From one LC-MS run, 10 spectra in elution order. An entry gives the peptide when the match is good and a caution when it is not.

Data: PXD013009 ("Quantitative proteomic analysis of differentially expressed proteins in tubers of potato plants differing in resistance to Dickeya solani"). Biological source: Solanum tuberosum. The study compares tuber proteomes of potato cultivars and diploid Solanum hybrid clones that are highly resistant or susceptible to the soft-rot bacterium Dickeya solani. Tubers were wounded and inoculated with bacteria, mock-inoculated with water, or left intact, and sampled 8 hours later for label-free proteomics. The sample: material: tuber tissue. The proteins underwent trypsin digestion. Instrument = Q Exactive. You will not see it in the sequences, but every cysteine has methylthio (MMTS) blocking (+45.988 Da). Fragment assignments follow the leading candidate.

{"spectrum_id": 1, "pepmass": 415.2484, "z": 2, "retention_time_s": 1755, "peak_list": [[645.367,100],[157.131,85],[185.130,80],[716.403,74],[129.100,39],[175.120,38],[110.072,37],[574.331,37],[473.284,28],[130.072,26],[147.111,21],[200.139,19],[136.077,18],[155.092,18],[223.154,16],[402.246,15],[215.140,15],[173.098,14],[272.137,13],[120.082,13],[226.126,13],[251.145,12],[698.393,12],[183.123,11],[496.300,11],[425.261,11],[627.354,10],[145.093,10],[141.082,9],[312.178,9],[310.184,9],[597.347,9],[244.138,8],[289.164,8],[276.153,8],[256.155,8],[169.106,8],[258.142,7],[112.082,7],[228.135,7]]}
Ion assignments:
y1: 175.120
y2: 289.164
y3: 402.246
y4: 473.284
y5: 574.331
y6: 645.367
y7: 716.403
b2: 185.130
y2-NH3: 272.137
y6-H2O: 627.354
y7-H2O: 698.393
a2: 157.131
int LN-CO: 200.139
int LN: 228.135
Match: IAATALNR, likely, 70%; or IAATAINR, unlikely, 30%
I/L variants: identical fragment masses.

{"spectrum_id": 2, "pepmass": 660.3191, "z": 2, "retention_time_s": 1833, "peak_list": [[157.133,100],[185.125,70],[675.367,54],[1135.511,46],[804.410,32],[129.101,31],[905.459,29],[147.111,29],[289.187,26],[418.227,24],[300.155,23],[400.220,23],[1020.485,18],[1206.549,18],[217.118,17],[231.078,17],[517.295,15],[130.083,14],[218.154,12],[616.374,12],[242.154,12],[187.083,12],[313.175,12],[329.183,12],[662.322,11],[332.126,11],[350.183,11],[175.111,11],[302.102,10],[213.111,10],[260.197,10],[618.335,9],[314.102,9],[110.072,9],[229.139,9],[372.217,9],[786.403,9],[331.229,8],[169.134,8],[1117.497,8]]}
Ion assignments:
y1: 147.111
y3: 289.187
y4: 418.227
y5: 517.295
y7: 675.367
y8: 804.410
y9: 905.459
y10: 1020.485
y11: 1135.511
y12: 1206.549
b3: 300.155
y1-H2O: 129.101
y4-H2O: 400.220
y7-H2O^2: 329.183
y8-H2O: 786.403
y11-H2O: 1117.497
a2: 157.133
Match: LADDTEGTVEAAK, confident, 99%
Calculated mass: 1318.6252 Da
Explained intensity: 62%

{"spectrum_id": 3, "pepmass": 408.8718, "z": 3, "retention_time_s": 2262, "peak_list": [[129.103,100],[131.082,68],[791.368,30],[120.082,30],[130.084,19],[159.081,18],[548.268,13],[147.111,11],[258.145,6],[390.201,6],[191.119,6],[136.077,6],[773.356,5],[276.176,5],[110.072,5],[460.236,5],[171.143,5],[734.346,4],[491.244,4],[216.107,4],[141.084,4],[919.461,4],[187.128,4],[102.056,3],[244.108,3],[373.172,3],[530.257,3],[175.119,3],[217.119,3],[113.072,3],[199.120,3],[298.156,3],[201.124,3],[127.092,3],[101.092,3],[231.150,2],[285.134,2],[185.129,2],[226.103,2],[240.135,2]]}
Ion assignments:
y1: 147.111
y3: 390.201
y4: 491.244
y5: 548.268
y6: 734.346
y7: 791.368
y8: 919.461
y8^2: 460.236
y1-H2O: 129.103
y1-NH3: 130.084
y2-H2O: 258.145
y3-NH3: 373.172
y5-H2O: 530.257
y7-H2O: 773.356
a2: 131.082
int GW: 244.108
immonium E: 102.056
immonium F: 120.082
Match: SAFKGWGTNEK, confident, 99%
Calculated mass: 1223.5935 Da
Explained intensity: 78%

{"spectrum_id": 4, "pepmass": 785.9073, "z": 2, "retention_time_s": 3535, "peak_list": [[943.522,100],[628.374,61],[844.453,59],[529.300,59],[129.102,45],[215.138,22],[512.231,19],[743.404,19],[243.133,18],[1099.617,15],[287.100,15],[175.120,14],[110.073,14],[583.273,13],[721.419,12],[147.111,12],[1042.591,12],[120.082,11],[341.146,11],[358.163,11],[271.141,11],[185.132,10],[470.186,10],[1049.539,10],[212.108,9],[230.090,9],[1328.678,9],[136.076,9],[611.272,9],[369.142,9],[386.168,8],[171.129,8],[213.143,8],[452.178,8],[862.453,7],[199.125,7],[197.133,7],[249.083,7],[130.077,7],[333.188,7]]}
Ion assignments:
y1: 175.120
y3: 333.188
y5: 529.300
y6: 628.374
y7: 743.404
y8: 844.453
y9: 943.522
y10: 1042.591
y11: 1099.617
y13: 1328.678
b2: 243.133
b3: 358.163
b6-NH3: 611.272
a2: 215.138
int NGV: 271.141
int DNG: 287.100
int DNGV: 386.168
Match: LEDNGVVTDVPVASR, confident, 99%
Calculated mass: 1569.7999 Da
Explained intensity: 63%

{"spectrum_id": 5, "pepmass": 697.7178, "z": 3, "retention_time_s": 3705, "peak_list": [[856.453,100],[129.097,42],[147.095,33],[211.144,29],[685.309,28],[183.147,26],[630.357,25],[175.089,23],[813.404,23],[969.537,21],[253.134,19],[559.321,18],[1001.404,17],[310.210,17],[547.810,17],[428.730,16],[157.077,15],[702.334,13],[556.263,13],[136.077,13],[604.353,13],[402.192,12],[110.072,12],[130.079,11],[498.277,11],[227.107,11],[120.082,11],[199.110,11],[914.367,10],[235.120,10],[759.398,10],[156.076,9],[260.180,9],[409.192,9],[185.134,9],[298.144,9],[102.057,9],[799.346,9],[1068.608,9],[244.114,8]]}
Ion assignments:
y5: 559.321
y6: 630.357
y7: 759.398
y8: 856.453
y8^2: 428.730
y9: 969.537
y10: 1068.608
b3: 402.192
b5: 556.263
b6: 685.309
b7: 813.404
immonium E: 102.057
Match: MRNPGEKPLVLPEAPTVSR, confident, 99%
Calculated mass: 2090.1306 Da
Explained intensity: 40%

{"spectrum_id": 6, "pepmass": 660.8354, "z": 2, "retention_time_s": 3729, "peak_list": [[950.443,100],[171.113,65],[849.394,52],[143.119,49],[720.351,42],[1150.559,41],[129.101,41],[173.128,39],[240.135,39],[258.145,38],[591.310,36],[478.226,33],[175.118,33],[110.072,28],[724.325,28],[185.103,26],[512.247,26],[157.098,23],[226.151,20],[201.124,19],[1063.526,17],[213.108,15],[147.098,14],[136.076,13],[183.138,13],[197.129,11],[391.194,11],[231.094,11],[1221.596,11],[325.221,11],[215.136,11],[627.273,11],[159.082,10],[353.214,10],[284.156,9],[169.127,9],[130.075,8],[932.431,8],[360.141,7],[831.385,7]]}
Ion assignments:
y1: 175.118
y3: 391.194
y4: 478.226
y5: 591.310
y6: 720.351
y7: 849.394
y8: 950.443
y9: 1063.526
y10: 1150.559
y11: 1221.596
b2: 171.113
b3: 258.145
y7-H2O: 831.385
y8-H2O: 932.431
b3-H2O: 240.135
b4-H2O: 353.214
a2: 143.119
int SL-CO: 173.128
int SL: 201.124
int TEE: 360.141
Match: VASLTEELSSER, confident, 99%
Calculated mass: 1319.6569 Da
Explained intensity: 66%

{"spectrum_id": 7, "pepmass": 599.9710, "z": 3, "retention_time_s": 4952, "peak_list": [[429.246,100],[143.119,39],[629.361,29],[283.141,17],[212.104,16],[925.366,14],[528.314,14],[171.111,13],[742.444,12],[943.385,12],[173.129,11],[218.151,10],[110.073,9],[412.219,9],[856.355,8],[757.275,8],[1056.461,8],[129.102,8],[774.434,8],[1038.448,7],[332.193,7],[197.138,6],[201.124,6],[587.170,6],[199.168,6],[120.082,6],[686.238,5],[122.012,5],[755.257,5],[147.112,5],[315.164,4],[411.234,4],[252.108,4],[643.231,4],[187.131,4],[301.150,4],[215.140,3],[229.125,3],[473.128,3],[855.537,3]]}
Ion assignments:
y1: 147.112
y2: 218.151
y3: 332.193
y4: 429.246
y5: 528.314
y6: 629.361
y7: 742.444
y8: 855.537
b2: 171.111
b6: 643.231
b7: 757.275
b8: 856.355
b9: 943.385
b10: 1056.461
y1-H2O: 129.102
y2-NH3: 201.124
y3-NH3: 315.164
y4-H2O: 411.234
y4-NH3: 412.219
b9-H2O: 925.366
b10-H2O: 1038.448
a2: 143.119
int PN: 212.104
int IT: 215.140
int HN: 252.108
int PNA: 283.141
int NVS: 301.150
int CADH: 473.128
immonium H: 110.073
Match: GLCADHNVSLITVPNAK, confident, 99%
Calculated mass: 1796.8913 Da
Explained intensity: 85%

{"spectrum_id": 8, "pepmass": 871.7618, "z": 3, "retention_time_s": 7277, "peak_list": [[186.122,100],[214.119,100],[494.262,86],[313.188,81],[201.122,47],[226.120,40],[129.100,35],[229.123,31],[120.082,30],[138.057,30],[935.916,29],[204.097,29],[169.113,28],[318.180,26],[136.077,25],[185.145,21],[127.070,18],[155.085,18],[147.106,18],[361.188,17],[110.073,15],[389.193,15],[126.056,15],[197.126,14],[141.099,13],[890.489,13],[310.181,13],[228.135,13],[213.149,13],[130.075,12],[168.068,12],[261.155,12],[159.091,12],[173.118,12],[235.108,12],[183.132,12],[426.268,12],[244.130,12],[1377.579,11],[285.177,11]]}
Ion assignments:
y2: 310.181
y4: 494.262
y17^2: 935.916
b2: 214.119
b3: 313.188
b4: 426.268
a2: 186.122
int PGA: 226.120
int AY: 235.108
int IFG: 318.180
immonium H: 110.073
immonium F: 120.082
immonium Y: 136.077
Match: NVVIFGLPGAYTGVCSMQHVPSYK, probable, 90%
Calculated mass: 2612.2590 Da
Explained intensity: 54%

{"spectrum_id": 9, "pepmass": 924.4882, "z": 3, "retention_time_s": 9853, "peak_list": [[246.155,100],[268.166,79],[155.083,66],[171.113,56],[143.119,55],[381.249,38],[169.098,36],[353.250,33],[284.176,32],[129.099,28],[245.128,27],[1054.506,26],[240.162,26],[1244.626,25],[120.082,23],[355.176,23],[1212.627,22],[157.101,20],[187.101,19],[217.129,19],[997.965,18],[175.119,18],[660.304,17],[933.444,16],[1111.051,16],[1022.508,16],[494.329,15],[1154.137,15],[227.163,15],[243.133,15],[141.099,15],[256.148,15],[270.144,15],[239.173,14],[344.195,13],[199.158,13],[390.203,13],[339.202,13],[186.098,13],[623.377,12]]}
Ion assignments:
y1: 175.119
y2: 246.155
y6: 660.304
y16^2: 933.444
y17^2: 997.965
y18^2: 1054.506
y19^2: 1111.051
y22^2: 1244.626
b2: 171.113
b4: 381.249
y18-CH4SO^2: 1022.508
y22-CH4SO^2: 1212.627
a2: 143.119
int IPG: 268.166
int LEF: 390.203
int PGIILE: 623.377
immonium F: 120.082
Match: GIIPGIILEFLEGQLQKM(+15.99)DNNADAR, probable, 90%
Calculated mass: 2770.4324 Da
Explained intensity: 52%

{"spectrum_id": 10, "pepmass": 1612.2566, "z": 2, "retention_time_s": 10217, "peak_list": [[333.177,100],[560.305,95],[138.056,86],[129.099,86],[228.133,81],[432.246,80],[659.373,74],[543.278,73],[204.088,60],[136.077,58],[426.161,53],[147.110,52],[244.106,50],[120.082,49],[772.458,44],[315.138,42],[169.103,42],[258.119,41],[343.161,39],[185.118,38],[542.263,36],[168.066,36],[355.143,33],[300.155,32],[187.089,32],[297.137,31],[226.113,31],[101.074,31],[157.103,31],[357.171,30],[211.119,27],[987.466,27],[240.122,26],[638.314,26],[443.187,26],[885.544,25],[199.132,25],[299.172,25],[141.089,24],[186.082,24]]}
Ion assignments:
y1: 147.110
y3: 333.177
y4: 432.246
y5: 560.305
y6: 659.373
y7: 772.458
y8: 885.544
b2: 228.133
b5: 542.263
y5-NH3: 543.278
b6-NH3: 638.314
int NAL: 299.172
int QENA: 443.187
Match: VQENALTGTTTEMDDASEANMELLVQVGEK, probable, 90%
Calculated mass: 3222.4908 Da
Explained intensity: 41%